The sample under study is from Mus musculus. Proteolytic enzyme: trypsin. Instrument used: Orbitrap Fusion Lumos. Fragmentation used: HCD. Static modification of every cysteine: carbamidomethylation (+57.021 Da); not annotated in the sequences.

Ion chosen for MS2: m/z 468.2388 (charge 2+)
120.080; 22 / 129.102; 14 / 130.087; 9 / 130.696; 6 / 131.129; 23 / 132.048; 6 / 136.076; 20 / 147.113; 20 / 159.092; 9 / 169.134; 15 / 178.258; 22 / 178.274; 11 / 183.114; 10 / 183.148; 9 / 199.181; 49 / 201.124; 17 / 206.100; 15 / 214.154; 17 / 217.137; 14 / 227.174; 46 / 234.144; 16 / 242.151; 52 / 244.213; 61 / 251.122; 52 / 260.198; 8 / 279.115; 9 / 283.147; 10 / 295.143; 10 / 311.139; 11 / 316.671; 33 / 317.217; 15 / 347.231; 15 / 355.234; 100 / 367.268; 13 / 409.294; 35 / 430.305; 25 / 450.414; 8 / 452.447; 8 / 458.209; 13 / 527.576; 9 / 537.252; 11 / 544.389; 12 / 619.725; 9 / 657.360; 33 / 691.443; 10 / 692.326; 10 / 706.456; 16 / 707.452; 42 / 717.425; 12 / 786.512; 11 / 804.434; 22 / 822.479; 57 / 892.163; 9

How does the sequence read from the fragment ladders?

Precursor m/z = 468.2388, charge = 2+, neutral mass = 934.463 Da.

y ladder as read from the C-terminus, with water plus a proton (19.018) as the base:
y1 147.113: +128.095 = K
y2 234.144: +87.031 = S
y3 347.231: +113.087 = L/I
y5 657.360: +310.129 = maybe F + Y; order not shown
y6 804.434: +147.074 = F
The last y ion falls 131.04 short of MH+, which corresponds to M

Result: MF<gap 310.129>LSK, incomplete where a mass is shown. Each L may be isoleucine.

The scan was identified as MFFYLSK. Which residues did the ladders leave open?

310.129 Da is FY, whose residues add up to 310.132.
Calculated mass 934.462 Da; observed 934.463 Da.

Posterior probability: 0.98
What each peak is: 120.080 is immonium F; 129.102 is y(1)-H2O; 130.087 is y(1)-NH3; 136.076 is immonium Y; 147.113 is y(1); 234.144 is y(2); 251.122 is a(2); 279.115 is b(2); 347.231 is y(3); 657.360 is y(5); 804.434 is y(6)